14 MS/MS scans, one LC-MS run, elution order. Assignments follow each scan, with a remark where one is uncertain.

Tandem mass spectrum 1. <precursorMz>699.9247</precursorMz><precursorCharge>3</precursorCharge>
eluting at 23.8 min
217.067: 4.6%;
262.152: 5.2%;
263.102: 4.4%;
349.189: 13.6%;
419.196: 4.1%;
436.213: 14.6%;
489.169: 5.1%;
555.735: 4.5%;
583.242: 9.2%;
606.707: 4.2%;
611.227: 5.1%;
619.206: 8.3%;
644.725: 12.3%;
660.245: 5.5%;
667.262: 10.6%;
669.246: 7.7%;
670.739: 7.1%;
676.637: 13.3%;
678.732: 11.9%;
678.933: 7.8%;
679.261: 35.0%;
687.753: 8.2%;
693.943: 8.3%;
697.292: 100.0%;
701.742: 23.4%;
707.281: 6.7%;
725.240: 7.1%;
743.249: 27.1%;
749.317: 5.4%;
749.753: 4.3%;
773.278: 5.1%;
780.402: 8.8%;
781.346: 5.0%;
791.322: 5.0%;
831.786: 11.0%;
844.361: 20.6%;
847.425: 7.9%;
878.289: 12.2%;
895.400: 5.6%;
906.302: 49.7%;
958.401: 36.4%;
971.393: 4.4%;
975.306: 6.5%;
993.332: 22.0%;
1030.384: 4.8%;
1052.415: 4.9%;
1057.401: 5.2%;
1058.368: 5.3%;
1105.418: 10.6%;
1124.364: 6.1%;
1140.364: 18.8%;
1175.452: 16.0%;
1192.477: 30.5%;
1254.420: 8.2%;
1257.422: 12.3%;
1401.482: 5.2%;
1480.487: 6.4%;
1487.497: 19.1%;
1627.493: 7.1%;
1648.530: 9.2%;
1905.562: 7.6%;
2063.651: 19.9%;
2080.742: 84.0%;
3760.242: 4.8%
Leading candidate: GGHMDDGGYSM[Dioxidation]NFNM[Oxidation]SSSR [0.25]; or GGHM[Dioxidation]DDGGYSMNFNM[Oxidation]SSSR [0.10]
These differ only in where the modification sits.
Interpreted peaks, taking the likeliest candidate:
262.152: y(2)
349.189: y(3)
419.196: y(4)-NH3
436.213: y(4)
489.169: b(10)++
583.242: y(5)
619.206: b(12)-NH3++
697.292: y(6)
749.753: b(14)-NH3++
831.786: b(15)++
844.361: y(7)
958.401: y(8)
1140.364: b(11)
1254.420: b(12)
1401.482: b(13)

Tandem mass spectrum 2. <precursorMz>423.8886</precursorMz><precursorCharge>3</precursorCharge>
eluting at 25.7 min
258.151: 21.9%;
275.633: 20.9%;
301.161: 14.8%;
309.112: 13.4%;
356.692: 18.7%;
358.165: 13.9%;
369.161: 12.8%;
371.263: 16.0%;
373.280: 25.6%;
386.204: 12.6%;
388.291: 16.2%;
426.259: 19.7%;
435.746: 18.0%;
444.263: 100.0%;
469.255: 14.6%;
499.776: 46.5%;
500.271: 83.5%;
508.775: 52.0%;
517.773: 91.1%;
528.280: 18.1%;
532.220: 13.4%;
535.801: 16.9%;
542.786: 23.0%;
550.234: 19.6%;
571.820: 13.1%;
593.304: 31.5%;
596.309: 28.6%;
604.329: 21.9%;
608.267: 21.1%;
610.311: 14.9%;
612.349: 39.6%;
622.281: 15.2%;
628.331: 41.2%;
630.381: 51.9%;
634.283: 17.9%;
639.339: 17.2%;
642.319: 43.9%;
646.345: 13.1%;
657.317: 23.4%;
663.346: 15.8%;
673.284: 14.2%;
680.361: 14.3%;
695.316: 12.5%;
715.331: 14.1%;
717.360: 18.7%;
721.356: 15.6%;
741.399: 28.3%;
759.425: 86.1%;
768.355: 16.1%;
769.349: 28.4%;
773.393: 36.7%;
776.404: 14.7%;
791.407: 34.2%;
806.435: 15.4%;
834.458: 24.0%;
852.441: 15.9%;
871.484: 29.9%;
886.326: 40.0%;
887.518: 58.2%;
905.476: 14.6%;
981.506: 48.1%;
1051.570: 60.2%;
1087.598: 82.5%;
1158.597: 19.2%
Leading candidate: [Glu->pyro-Glu]-EAAEKEQELLK [0.30]
Interpreted peaks:
373.280: y(3)
386.204: internal KEQ
435.746: y(7)-NH3++
444.263: y(7)++
499.776: y(8)-H2O++
500.271: y(8)-NH3++
622.281: b(6)-H2O
630.381: y(5)
759.425: y(6)
768.355: b(7)
887.518: y(7)
1087.598: y(9)

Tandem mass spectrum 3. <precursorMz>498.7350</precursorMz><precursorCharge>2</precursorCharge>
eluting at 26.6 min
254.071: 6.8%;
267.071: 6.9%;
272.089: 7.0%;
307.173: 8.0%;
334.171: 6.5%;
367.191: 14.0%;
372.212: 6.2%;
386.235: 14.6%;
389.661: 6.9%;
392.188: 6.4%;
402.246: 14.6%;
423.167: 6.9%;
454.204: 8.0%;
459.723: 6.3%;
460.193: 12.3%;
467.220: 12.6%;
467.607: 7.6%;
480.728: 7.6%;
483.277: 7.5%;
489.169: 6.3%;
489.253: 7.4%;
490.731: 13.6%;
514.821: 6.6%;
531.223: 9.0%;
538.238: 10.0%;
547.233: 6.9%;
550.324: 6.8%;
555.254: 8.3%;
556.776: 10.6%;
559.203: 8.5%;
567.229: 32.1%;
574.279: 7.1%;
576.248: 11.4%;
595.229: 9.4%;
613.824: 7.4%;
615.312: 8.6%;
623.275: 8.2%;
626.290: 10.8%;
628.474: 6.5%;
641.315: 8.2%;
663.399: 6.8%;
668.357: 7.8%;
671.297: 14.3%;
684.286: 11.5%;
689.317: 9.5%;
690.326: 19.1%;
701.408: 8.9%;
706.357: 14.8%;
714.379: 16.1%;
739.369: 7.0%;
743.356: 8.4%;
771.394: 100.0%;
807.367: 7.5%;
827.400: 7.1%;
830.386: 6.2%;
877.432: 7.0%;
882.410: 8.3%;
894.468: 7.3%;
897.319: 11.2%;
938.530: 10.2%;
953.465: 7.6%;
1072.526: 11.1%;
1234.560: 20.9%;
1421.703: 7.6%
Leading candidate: QEIAEINR + an aluminium ion in place of three protons (+23.958 Da) (site open) [0.40]
Interpreted peaks:
402.246: y(3)
555.254: y(4)
595.229: b(5)
626.290: y(5)
739.369: y(6)

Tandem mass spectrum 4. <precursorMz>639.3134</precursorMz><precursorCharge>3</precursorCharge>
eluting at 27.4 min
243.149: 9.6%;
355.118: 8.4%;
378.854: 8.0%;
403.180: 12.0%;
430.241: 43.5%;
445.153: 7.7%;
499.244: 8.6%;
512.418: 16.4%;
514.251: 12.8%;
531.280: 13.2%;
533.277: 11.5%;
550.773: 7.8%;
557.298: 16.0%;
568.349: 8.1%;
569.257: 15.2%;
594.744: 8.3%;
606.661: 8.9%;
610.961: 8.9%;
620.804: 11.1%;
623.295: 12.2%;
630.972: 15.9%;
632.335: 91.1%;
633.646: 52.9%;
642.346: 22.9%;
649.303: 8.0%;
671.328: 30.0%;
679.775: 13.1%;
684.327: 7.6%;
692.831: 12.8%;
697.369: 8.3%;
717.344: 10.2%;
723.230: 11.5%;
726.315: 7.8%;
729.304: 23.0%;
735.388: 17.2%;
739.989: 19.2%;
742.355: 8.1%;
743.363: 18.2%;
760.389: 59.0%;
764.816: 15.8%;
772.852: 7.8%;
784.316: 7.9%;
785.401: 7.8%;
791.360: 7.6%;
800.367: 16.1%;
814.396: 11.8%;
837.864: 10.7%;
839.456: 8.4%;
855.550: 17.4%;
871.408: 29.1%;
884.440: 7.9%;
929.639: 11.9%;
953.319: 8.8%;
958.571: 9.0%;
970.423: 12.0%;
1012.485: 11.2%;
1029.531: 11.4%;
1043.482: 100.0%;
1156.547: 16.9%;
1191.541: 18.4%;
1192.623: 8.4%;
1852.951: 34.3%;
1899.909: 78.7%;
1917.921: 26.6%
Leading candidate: KVQAEDEAN[Deamidated]GLQTTPASR [0.85]
Modifications: deamidation on N9
Elemental formula: C78H130N24O32
Source protein: CAP-Gly domain-containing linker protein 1 (CLIP1, P30622)
Interpreted peaks:
430.241: y(4)
445.153: internal AEDE
514.251: y(5)-NH3
531.280: y(5)
623.295: y(12)++
632.335: y(6)
633.646: p-NH3+++
671.328: b(6)
684.327: b(13)-H2O++
743.363: y(7)-NH3
760.389: y(7)
800.367: b(7)
871.408: b(8)
1043.482: b(10)
1156.547: b(11)

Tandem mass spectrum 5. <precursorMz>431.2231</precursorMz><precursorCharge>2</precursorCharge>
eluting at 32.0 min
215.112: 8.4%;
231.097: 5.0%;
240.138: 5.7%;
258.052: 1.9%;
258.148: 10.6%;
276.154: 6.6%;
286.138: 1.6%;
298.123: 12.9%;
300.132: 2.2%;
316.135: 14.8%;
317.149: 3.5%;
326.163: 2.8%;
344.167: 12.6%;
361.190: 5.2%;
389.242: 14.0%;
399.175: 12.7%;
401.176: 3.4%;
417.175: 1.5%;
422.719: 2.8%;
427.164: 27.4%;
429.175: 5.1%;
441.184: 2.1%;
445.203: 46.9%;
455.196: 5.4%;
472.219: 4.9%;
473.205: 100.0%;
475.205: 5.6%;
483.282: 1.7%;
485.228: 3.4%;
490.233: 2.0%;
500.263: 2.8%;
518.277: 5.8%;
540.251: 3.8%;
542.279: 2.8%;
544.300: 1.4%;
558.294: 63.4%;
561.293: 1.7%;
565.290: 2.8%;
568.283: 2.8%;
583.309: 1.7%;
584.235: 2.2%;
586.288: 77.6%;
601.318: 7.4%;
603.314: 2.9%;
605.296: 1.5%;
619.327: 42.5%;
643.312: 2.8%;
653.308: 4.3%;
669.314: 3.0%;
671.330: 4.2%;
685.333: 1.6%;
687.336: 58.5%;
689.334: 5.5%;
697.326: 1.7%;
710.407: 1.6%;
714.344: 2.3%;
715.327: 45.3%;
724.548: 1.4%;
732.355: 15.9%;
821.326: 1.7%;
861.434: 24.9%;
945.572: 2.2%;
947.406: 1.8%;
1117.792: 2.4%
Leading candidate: M[Oxidation]LT[Dehydrated]ELEK [0.50]
Interpreted peaks:
258.148: y(2)-H2O
276.154: y(2)
344.167: b(3)
389.242: y(3)
455.196: b(4)-H2O
473.205: b(4)
500.263: y(4)-H2O
518.277: y(4)
558.294: a(5)
568.283: b(5)-H2O
583.309: y(5)-H2O
586.288: b(5)
601.318: y(5)
687.336: a(6)
697.326: b(6)-H2O
715.327: b(6)
861.434: p

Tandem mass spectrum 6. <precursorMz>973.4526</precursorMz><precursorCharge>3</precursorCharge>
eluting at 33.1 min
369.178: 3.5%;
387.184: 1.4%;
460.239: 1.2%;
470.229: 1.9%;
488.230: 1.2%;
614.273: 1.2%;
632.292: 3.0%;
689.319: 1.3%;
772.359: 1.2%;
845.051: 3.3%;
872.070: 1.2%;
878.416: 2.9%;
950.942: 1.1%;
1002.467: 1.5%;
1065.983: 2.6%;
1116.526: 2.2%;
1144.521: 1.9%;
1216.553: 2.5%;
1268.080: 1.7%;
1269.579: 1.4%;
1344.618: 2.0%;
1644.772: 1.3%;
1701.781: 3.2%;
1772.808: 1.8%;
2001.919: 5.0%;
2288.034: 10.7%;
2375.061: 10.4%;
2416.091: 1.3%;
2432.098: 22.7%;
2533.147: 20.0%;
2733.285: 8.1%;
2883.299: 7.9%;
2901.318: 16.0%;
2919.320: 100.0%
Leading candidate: ATAAETSASEPEAE[Methyl]SKAGPKADGEEDEVK [0.10]; or ATAAETSASE[Methyl]PEAESKAGPKADGEEDEVK [0.10]; or ATAAETSASEPE[Methyl]AESKAGPKADGEEDEVK [0.10]; or ATAAETSASEPEAESK[Methyl]AGPKADGEEDEVK [0.05]
These differ only in where the modification sits.
Interpreted peaks, taking the likeliest candidate:
614.273: b(7)-H2O
632.292: b(7)
772.359: b(9)-H2O
878.416: y(17)-H2O++
1216.553: b(13)
1344.618: y(13)

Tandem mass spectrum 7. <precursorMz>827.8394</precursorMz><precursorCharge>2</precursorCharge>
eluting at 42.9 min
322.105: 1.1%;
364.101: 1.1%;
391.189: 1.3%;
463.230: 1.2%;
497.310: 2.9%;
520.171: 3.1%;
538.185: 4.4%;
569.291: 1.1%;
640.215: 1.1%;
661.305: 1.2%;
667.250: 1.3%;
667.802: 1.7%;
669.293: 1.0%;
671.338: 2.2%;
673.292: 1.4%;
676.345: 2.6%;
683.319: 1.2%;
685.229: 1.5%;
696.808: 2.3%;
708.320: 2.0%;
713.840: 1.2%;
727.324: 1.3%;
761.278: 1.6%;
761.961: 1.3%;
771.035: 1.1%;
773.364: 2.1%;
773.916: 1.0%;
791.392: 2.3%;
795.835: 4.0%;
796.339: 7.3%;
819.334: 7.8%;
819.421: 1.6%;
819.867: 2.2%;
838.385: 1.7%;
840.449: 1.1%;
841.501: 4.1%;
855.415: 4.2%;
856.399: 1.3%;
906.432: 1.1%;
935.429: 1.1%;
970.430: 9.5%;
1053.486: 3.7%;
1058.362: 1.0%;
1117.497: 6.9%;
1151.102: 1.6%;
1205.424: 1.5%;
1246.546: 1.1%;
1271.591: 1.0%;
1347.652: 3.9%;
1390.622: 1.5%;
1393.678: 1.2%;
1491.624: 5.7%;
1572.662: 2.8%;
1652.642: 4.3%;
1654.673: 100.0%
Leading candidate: M[Dioxidation]TGSEFDFEEM[Oxidation]KR [0.90]
Modifications: dioxidation on M1 and oxidation on M11
Elemental formula: C68H103N17O27S2
Source protein: Rab GDP dissociation inhibitor beta (GDI2, P50395)
Interpreted peaks:
322.105: b(3)
520.171: b(5)-H2O
538.185: b(5)
667.250: b(6)-H2O
795.835: p-CH4SO++
796.339: p-CH4SO++ M+1
819.334: p-NH3++
838.385: y(6)-NH3
855.415: y(6)
906.432: y(7)-CH4SO
970.430: y(7)
1058.362: b(9)-H2O
1117.497: y(8)
1205.424: b(10)
1246.546: y(9)
1390.622: y(11)
1491.624: y(12)
1654.673: p

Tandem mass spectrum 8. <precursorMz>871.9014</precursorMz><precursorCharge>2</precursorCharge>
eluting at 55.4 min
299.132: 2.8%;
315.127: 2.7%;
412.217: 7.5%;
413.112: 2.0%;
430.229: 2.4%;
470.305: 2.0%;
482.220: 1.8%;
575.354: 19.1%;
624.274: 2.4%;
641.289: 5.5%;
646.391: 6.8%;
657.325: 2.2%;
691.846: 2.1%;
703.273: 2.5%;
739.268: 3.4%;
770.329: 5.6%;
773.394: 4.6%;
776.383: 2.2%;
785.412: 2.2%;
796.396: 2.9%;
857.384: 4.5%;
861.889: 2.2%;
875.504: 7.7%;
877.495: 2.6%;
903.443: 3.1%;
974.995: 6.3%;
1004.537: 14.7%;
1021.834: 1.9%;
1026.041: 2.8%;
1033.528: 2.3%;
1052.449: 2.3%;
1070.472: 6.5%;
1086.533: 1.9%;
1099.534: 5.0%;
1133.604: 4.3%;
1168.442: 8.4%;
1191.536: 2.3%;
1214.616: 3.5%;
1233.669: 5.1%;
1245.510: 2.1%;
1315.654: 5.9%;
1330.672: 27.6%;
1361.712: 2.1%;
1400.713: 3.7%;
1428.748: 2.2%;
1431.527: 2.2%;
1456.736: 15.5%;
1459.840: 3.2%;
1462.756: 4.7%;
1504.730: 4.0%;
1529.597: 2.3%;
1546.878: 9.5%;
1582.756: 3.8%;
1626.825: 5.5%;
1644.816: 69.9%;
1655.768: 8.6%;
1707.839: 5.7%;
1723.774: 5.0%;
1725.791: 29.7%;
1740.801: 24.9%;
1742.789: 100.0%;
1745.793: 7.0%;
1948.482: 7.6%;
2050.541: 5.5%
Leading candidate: STGS[Phospho]PTQETQAPFIAK [0.90]
Modifications: phosphorylation on S4
Elemental formula: C72H116N19O29P
Source protein: Isoform 2 of Zinc finger protein 185 (ZNF185, O15231-2)
Interpreted peaks:
315.127: b(4)-H3PO4
413.112: b(4)
575.354: y(5)
641.289: b(7)-H3PO4
646.391: y(6)
739.268: b(7)
770.329: b(8)-H3PO4
875.504: y(8)
1004.537: y(9)
1070.472: b(11)-H3PO4
1168.442: b(11)
1233.669: y(11)
1456.736: y(14)-H3PO4
1655.768: y(15)
1742.789: p

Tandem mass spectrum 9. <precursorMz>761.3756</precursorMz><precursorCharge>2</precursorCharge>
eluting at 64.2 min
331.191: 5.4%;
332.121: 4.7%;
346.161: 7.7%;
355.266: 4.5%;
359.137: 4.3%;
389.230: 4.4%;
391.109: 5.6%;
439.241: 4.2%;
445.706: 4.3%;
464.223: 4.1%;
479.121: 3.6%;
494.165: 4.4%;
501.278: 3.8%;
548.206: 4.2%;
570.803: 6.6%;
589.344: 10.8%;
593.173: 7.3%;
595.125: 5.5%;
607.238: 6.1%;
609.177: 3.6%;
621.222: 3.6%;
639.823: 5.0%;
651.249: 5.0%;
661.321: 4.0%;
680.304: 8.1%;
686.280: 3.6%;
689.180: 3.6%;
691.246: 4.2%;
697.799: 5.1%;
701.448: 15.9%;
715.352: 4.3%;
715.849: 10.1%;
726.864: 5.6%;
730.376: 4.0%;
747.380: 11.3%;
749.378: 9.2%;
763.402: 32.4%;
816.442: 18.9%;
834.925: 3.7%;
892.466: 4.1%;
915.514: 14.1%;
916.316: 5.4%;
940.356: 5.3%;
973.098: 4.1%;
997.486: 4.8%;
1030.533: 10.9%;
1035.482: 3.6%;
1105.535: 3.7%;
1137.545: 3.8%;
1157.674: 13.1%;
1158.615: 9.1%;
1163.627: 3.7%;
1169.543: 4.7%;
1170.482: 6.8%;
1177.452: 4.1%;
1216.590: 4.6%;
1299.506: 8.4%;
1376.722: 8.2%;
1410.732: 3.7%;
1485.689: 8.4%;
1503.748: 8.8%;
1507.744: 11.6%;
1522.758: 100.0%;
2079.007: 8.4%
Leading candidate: ISM[Dioxidation]QDVDLSLGSPK [0.40]
Interpreted peaks:
331.191: y(3)
570.803: y(11)-H2O++
607.238: b(5)
661.321: y(12)++
816.442: y(8)
915.514: y(9)
1030.533: y(10)
1158.615: y(11)

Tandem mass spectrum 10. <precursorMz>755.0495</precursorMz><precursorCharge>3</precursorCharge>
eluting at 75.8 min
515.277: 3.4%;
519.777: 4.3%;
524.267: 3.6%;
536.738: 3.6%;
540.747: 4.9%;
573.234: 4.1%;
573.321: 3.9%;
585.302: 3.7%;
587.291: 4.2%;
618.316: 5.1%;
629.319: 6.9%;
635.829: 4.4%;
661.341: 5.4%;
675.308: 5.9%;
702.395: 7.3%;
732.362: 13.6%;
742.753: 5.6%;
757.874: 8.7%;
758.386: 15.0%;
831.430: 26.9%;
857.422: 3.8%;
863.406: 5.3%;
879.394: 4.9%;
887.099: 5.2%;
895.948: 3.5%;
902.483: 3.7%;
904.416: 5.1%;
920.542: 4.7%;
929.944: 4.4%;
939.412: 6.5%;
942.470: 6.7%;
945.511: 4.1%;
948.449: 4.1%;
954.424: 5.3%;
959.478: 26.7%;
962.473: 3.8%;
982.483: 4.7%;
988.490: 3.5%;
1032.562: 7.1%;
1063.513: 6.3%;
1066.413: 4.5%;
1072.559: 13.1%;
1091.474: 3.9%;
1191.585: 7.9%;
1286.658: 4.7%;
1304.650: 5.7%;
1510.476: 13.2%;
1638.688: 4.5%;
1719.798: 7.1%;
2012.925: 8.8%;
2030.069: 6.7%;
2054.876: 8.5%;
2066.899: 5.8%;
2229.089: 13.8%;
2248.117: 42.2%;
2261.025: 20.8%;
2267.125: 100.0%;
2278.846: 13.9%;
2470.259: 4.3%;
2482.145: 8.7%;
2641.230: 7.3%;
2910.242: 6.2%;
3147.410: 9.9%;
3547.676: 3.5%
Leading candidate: EKIWTQEM[Dioxidation]LLQVNDQSLR [0.30]; or EKIW[Dioxidation]TQEMLLQVNDQSLR [0.05]
These differ only in where the modification sits.
Interpreted peaks, taking the likeliest candidate:
587.291: b(9)-H2O++
618.316: y(5)
732.362: y(6)
757.874: b(12)-NH3++
831.430: y(7)
942.470: y(8)-NH3
959.478: y(8)
988.490: b(16)++
1072.559: y(9)
1191.585: b(9)
1286.658: b(10)-H2O
1304.650: b(10)

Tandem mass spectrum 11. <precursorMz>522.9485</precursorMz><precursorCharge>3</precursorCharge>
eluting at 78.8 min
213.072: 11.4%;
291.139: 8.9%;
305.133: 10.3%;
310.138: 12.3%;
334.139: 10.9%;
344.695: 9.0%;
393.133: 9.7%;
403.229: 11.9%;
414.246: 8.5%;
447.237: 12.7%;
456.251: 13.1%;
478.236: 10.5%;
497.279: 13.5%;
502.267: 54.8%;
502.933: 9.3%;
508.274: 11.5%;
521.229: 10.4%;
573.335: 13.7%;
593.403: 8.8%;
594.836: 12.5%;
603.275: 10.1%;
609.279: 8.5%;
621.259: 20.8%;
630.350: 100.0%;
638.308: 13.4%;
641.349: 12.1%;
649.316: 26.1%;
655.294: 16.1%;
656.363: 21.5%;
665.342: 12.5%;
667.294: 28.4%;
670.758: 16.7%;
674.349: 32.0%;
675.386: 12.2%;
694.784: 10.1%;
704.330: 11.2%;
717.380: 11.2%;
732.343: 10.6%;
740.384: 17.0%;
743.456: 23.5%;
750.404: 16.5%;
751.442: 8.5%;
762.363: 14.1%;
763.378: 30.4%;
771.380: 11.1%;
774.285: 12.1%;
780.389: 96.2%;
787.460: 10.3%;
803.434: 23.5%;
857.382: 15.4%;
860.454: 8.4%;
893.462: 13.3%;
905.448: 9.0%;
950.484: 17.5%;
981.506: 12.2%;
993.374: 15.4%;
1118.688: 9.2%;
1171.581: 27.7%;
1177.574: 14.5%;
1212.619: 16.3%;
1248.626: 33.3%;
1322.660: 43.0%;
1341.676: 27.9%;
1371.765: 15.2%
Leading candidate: KQSLGELIGTLNAAK + an aluminium ion in place of three protons (+23.958 Da) (site open) [0.40]
Interpreted peaks:
403.229: y(4)
447.237: b(8)++
656.363: y(7)-H2O
667.294: b(6)
762.363: b(7)-H2O
780.389: b(7)
787.460: y(8)
893.462: b(8)
950.484: b(9)

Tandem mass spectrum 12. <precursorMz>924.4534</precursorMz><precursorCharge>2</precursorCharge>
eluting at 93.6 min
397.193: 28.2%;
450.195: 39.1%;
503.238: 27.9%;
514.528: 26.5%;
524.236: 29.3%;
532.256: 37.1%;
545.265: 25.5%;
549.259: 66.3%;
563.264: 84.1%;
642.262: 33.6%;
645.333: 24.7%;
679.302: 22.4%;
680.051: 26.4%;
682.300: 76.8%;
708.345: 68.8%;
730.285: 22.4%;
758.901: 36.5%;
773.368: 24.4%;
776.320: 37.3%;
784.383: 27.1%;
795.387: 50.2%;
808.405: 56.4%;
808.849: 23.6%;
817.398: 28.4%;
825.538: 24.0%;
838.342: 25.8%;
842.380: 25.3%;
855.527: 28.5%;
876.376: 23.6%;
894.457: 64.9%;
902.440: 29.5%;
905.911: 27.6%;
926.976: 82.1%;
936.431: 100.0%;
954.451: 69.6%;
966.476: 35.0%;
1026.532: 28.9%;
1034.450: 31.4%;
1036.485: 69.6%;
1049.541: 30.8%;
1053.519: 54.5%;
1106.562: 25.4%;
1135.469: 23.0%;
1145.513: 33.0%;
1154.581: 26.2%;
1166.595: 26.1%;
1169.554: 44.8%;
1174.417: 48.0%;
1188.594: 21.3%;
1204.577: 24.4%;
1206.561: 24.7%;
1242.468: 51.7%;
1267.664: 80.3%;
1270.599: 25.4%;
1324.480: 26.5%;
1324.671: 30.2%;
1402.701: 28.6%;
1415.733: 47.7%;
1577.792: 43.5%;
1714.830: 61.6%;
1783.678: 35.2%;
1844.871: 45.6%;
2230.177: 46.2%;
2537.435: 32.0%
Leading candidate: SLPGQNEDLVLTGYQVD [0.90]
Modifications: none
Elemental formula: C80H126N20O30
Source protein: Cystatin-A (CSTA, P01040)
Interpreted peaks:
450.195: internal TGYQ
524.236: y(4)
682.300: y(6)
795.387: y(7)
894.457: y(8)
936.431: b(9)-H2O
954.451: b(9)
1036.485: b(10)-NH3
1053.519: b(10)
1166.595: b(11)
1267.664: b(12)
1324.671: b(13)

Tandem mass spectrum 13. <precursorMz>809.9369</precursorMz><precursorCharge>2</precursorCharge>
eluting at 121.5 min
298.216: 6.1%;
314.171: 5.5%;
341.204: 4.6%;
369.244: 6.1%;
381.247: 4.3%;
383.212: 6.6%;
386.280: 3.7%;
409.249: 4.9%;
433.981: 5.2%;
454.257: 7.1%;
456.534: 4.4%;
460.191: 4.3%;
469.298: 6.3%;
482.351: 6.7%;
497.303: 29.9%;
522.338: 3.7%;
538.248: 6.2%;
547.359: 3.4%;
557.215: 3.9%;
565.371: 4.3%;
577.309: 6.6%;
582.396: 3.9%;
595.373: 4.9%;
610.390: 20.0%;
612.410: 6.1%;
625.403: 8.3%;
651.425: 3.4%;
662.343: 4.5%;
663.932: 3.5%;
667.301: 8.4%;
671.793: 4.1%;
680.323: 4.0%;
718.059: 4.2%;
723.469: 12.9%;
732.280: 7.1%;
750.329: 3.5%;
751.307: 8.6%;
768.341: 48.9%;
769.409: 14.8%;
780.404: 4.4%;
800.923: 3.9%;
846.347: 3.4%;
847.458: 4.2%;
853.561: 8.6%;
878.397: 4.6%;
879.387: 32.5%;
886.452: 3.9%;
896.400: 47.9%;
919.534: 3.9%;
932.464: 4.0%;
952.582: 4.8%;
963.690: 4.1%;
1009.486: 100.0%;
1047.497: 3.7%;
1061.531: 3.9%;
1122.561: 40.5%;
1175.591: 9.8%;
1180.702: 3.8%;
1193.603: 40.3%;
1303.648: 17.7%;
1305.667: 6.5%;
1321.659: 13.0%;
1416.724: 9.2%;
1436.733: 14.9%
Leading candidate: ALLQAILQTEDM[Dioxidation]LK [0.85]
Modifications: dioxidation on M12
Elemental formula: C70H123N17O24S
Source protein: Desmoplakin (DSP, P15924)
Interpreted peaks:
298.216: b(3)
409.249: b(4)-NH3
497.303: b(5)
538.248: y(4)
582.396: a(6)
610.390: b(6)
667.301: y(5)
723.469: b(7)
750.329: y(6)-H2O
751.307: y(6)-NH3
768.341: y(6)
800.923: p-H2O++
878.397: y(7)-H2O
879.387: y(7)-NH3
896.400: y(7)
952.582: b(9)
1009.486: y(8)
1122.561: y(9)
1175.591: y(10)-H2O
1193.603: y(10)
1303.648: y(11)-H2O
1321.659: y(11)
1416.724: y(12)-H2O

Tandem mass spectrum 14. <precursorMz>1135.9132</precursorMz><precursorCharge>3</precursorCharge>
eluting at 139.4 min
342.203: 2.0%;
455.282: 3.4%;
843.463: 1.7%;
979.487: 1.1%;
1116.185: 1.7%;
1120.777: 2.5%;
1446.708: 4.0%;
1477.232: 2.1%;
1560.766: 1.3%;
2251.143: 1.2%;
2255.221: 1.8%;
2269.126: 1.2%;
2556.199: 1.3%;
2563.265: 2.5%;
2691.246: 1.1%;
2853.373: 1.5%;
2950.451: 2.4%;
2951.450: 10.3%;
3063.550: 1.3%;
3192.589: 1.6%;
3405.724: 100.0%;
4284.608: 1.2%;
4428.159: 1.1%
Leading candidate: VLELPYQGEELSM[Dioxidation]VILLPDDIEDESTGLKK [0.35]
Interpreted peaks:
342.203: b(3)
455.282: b(4)
843.463: b(7)
1446.708: y(13)
2269.126: b(20)-H2O
2563.265: y(23)
2951.450: y(26)
3405.724: p

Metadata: Species: Homo sapiens. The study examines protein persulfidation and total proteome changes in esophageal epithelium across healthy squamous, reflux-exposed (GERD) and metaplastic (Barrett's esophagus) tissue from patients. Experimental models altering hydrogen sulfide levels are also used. Recorded for this sample: material: esophageal biopsy. The digest was prepared with trypsin. Acquired on timsTOF Pro 2.